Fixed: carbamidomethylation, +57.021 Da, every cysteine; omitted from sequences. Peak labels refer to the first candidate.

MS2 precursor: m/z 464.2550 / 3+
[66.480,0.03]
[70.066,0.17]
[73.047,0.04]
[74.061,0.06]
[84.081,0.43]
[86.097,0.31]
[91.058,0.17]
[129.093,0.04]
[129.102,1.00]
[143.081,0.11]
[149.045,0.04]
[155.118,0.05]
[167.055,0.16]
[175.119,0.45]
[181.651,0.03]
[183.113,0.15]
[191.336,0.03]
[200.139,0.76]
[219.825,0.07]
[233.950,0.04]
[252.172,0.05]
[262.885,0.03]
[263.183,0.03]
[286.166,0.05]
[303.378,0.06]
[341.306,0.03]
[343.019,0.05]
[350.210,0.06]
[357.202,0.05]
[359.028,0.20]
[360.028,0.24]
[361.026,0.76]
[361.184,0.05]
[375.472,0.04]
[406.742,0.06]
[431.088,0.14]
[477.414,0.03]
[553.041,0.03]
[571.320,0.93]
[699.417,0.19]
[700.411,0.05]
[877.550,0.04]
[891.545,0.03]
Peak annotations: no ion series assigned
Top candidate: no peptide assigned
Precursor neutral mass: 1389.743 Da

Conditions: Sample species: Borreliella burgdorferi. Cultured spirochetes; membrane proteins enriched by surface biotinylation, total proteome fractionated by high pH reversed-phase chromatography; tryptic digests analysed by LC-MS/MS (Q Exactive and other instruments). Sample conditions: strain: B31-5A4; method: Q Exactive.